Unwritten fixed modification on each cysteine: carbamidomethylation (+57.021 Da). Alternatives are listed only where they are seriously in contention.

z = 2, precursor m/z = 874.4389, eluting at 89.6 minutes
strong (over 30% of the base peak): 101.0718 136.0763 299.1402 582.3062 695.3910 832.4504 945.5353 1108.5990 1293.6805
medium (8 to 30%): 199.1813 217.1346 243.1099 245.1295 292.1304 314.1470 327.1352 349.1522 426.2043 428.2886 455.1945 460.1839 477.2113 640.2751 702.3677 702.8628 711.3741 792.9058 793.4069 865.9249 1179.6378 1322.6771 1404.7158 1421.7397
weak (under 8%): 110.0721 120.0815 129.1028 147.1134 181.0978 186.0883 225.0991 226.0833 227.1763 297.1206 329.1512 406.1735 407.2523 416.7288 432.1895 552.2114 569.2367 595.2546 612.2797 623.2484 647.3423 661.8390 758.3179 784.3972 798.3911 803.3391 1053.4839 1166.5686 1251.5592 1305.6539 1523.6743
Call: YYQNAYLHLRPFY
Match confidence: 0.99
PTMs: none
Formula: C86H114N20O20
Monoisotopic mass: 1746.8518 Da
Species: Homo sapiens
Precursor neutral mass: 1746.863 Da
Residues whose order the peaks leave open: F12-Y13
Assignments:
y2 +FY: 329.1512
y3 +P: 426.2043
y4 +R: 582.3062
y5 +L: 695.3910
y6 +H: 832.4504
y6++: 416.7288
y7 +L: 945.5353
y8 +Y: 1108.5990
y9 +A: 1179.6378
y10 +N: 1293.6805
y10++: 647.3423
y11 +Q: 1421.7397
y11++: 711.3741
y12++ +Y: 792.9058
b2 +YY: 327.1352
b3 +Q: 455.1945
b4 +N: 569.2367
b5 +A: 640.2751
b6 +Y: 803.3391
b8 +LH: 1053.4839
b9 +L: 1166.5686
b10 +R: 1322.6771
b10++: 661.8390
y11-NH3: 1404.7158
y11-NH3++: 702.8628
y12-NH3++: 784.3972
b4-NH3: 552.2114
b5-NH3: 623.2484
b10-NH3: 1305.6539
a2: 299.1402
a5: 612.2797
p-NH3++: 865.9249
internal-NA: 186.0883
internal-PF-CO: 217.1346
internal-QN: 243.1099
internal-PF: 245.1295
internal-YQ: 292.1304
internal-QNA: 314.1470
internal-NAY: 349.1522
internal-YQN: 406.1735
internal-HLR: 407.2523
internal-YQNA: 477.2113
immonium Q: 101.0718
immonium H: 110.0721
immonium F: 120.0815
immonium Y: 136.0763
y12++ M+1: 793.4069

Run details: The sample was obtained from Homo sapiens. Experimental condition: material: saliva; clinical group: healthy. Fragmentation mode: HCD.